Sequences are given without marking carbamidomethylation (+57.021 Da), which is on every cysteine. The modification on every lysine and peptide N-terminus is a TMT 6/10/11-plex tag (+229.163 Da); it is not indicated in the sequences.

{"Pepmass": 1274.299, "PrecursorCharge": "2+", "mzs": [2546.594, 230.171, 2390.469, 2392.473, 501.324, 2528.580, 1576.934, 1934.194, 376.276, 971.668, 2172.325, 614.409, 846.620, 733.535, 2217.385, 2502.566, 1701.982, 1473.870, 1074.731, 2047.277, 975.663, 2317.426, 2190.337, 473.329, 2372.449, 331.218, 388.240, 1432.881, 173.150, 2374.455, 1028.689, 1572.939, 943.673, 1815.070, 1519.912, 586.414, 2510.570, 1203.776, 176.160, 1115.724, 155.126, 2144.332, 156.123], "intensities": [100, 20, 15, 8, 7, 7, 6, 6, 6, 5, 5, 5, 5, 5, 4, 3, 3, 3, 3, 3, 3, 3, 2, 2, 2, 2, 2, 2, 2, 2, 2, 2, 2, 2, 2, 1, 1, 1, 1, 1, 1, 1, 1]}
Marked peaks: y1 at 376.276, y2 at 733.535, y3 at 846.620, y4 at 975.663, y5 at 1074.731, y6 at 1203.776, y9 at 1432.881, y10 at 1519.912, y11 at 1576.934, y12 at 1934.194, y13 at 2047.277, y15 at 2217.385, b1 at 331.218, b2 at 388.240, b3 at 501.324, b4 at 614.409, b5 at 971.668, b6 at 1028.689, b7 at 1115.724, b11 at 1473.870, b12 at 1572.939, b13 at 1701.982, b14 at 1815.070, b15 at 2172.325, a3 at 473.329, a4 at 586.414, a5 at 943.673, a15 at 2144.332, cleaved tag at 230.171
Plausible peptides: {"TGLIKGSGTAEVELKK": "99%"}
Formula: C103[13C]16H207N23[15N]4O32 | Theoretical neutral mass: 2546.5819 Da | Matched intensity: 42% | Bonds covered: 13 of 15 | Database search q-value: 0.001 | Neutral mass: 2546.583 Da

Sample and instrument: The biological source of the sample is Homo sapiens. Sample details: strain: iPSC line with NKX2-1 GFP and SFTPC tdTomato reporters; material: iPSC-derived alveolar epithelial type 2 cells; genotype: doxycycline-inducible KRAS G12D in AAVS1; extract: whole proteome; tmt mix: doxycycline vs vehicle. The sample was digested using trypsin. The spectra were recorded on Q Exactive HF-X. Fragment m/z values are singly charged equivalents where a charge could be assigned, and as recorded otherwise.